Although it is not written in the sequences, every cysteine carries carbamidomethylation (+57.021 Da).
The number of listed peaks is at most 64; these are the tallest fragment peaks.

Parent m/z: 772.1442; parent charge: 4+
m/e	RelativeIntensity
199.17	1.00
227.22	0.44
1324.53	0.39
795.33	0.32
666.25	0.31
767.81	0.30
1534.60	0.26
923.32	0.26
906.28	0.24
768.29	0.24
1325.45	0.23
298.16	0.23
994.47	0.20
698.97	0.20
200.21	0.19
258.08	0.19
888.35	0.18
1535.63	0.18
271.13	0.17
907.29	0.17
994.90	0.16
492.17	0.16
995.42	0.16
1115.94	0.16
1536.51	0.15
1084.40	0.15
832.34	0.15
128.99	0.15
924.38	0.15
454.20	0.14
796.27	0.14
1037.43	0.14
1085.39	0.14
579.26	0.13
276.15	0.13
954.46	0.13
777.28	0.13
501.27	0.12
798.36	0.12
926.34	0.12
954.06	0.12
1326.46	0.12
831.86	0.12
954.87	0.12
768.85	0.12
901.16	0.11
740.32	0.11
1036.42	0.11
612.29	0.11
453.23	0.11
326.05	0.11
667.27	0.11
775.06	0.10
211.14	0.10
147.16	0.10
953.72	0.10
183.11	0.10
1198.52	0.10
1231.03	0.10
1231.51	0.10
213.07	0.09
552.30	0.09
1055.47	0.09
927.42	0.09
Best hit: IIAAQETENKPDIKPISNSLQESSSEEK, near certain, 99%
Mods: none; Elemental formula: C130H217N35O51; Theoretical neutral mass: 3084.5463 Da; Error: +0.5 ppm; Organism: Trichodesmium erythraeum; Order not fixed by the main ion series: A4-E6, T7-E8, N9-K10, P11-D12, P15-I16, S17-S19, S25-E26
Annotated peaks:
- y1, 147.16
- y2, 276.15
- y4, 492.17
- y5, 579.26
- y6, 666.25
- y7, 795.33
- y8, 923.32
- y9, 1036.42
- y12, 1324.53
- y14, 1534.60
- y15^2+, 832.34
- y16^2+, 888.35
- y18^2+, 994.47
- y20^2+, 1115.94
- y22^2+, 1231.03
- y26^3+, 954.06
- b2, 227.22
- b3, 298.16
- y2-H2O, 258.08
- y7-H2O, 777.28
- y8-NH3, 906.28
- a2, 199.17
- y6 isotope, 667.27
- y7 isotope, 796.27
- y8-NH3 isotope, 907.29
- y8 isotope, 924.38
- y12 isotope, 1325.45
- y14 isotope, 1535.63

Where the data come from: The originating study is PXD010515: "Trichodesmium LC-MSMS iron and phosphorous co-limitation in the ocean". In terms of species, the sample is from Trichodesmium erythraeum IMS101. Sample conditions: strain: IMS101. Digestion protease: trypsin. Instrument = Orbitrap Fusion. Fragment masses are of low resolution, good to about 0.5 m/z.